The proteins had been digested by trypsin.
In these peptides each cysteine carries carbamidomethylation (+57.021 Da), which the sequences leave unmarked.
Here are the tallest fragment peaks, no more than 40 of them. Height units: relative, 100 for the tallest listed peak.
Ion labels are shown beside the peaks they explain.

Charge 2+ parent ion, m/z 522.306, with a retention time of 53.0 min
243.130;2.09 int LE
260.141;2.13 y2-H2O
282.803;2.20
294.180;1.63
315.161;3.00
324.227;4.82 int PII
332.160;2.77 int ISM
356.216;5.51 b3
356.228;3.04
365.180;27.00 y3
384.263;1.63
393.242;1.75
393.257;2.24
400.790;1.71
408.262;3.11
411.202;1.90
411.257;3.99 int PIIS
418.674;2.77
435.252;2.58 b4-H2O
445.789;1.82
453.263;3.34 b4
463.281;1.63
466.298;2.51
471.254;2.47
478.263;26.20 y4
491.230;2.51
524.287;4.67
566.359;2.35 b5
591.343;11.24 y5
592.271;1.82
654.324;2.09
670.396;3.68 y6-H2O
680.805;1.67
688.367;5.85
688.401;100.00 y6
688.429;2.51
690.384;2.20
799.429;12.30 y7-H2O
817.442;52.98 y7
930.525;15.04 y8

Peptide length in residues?
The peptide has 9 residues.

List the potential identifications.
LLEPIISMK, very strong, 99%

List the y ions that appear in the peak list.
y3, y4, y5, y6, y7 and y8.

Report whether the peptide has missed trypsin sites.
Count: 0.

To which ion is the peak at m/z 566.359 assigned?
m/z 566.359 is due to b5, that is, the first 5 residues (LLEPI), charge 1+.

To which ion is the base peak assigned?
Ion y6 is the peak at m/z 688.401: the last 6 residues (PIISMK), charge 1+.